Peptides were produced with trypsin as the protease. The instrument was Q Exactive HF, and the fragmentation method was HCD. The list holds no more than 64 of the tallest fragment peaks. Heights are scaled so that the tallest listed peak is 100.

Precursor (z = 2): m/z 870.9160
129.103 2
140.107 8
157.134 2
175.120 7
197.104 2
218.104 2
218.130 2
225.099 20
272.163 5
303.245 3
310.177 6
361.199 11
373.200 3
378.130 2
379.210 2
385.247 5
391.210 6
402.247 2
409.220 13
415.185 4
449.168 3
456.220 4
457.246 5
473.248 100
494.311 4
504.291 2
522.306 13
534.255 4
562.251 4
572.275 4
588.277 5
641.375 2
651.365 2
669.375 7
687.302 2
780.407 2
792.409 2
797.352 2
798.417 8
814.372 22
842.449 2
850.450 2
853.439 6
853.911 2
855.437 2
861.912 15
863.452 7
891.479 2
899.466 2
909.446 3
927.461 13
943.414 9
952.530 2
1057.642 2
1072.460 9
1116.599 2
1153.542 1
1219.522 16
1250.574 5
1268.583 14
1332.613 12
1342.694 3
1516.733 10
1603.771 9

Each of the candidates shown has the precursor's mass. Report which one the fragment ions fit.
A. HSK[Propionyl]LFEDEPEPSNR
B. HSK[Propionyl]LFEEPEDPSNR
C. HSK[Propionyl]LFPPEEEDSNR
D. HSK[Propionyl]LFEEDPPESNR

The answer is HSK[Propionyl]LFEEPEDPSNR, option B. Ion types: b and y; matched: 14 for A, 17 for B, 10 for C and 14 for D.

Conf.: 0.90
Annotation: 175.120 is y1 | 197.104 is a2 | 225.099 is b2 | 272.163 is int. SK[Propionyl] | 385.247 is int. SK[Propionyl]L | 391.210 is b3-H2O | 409.220 is b3 | 456.220 is y4-NH3 | 473.248 is y4 | 494.311 is a4 | 504.291 is b4-H2O | 522.306 is b4 | 588.277 is y5 | 641.375 is a5 | 651.365 is b5-H2O | 669.375 is b5 | 780.407 is b6-H2O | 797.352 is y7-NH3 | 798.417 is b6 | 814.372 is y7 | 861.912 is precursor-H2O 2+ | 899.466 is a7 | 909.446 is b7-H2O | 927.461 is b7 | 943.414 is y8 | 1072.460 is y9 | 1219.522 is y10 | 1250.574 is b10-H2O | 1268.583 is b10 | 1332.613 is y11 | 1516.733 is y12 | 1603.771 is y13